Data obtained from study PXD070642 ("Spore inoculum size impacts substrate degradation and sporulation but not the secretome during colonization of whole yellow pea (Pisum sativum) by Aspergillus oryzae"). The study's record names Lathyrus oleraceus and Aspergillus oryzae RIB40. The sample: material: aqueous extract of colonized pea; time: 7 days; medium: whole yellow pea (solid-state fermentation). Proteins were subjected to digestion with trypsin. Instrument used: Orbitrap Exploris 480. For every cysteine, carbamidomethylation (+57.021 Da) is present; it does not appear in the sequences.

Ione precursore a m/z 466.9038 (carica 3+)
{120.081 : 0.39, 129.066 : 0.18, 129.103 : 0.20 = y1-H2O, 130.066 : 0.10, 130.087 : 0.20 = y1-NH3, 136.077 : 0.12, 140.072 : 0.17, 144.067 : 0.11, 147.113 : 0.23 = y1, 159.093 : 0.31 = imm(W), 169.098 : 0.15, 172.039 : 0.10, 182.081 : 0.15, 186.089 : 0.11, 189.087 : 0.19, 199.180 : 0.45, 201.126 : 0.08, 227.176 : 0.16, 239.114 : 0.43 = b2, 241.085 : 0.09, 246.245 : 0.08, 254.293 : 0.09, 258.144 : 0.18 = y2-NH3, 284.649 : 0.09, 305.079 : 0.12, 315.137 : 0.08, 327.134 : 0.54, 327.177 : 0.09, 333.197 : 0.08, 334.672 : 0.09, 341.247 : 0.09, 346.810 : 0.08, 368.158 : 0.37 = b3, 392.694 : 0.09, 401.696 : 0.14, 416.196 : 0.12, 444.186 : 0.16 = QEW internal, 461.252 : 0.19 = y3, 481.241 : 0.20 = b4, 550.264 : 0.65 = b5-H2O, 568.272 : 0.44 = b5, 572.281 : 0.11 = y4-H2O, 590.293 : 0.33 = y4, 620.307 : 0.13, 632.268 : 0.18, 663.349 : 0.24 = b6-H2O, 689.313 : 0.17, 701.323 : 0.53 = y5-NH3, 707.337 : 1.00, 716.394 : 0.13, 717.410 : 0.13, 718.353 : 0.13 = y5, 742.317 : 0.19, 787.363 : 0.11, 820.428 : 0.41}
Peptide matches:
- THELSLQEWQK, 0.99
Theoretical neutral mass: 1397.6939 Da | Precursor error: -3.1 ppm | Share of listed intensity explained: 42% | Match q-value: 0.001 | Species: Aspergillus oryzae | Order taken from the database: T1-H2, W9-Q10